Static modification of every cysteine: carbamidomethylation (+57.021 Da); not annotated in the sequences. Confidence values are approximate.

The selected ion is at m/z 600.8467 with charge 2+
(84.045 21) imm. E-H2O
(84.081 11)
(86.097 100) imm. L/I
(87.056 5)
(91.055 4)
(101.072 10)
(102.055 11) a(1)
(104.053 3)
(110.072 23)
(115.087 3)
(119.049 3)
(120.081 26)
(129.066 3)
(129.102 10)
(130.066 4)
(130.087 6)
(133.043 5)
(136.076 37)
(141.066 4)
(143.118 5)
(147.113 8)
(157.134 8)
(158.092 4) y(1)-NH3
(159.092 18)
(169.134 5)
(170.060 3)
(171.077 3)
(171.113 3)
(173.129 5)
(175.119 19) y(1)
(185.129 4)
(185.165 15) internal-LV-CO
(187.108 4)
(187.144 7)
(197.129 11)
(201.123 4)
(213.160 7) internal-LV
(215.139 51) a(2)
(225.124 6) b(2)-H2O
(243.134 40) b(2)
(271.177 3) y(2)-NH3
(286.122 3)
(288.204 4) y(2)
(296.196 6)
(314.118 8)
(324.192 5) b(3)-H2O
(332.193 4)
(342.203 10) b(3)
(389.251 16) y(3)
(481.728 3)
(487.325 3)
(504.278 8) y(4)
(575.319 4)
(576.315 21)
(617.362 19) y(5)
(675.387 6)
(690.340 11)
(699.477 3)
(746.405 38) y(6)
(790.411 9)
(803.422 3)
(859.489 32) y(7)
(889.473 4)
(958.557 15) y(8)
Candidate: ELVIELDTLR (99%)
Mods: none
Precursor error: +2.2 ppm
Share of listed intensity explained: 56%
Precursor neutral mass: 1199.679 Da
Residues whose order the peaks leave open: E1-L2

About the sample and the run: Peptides were generated by digestion with trypsin. Fragmentation type: HCD.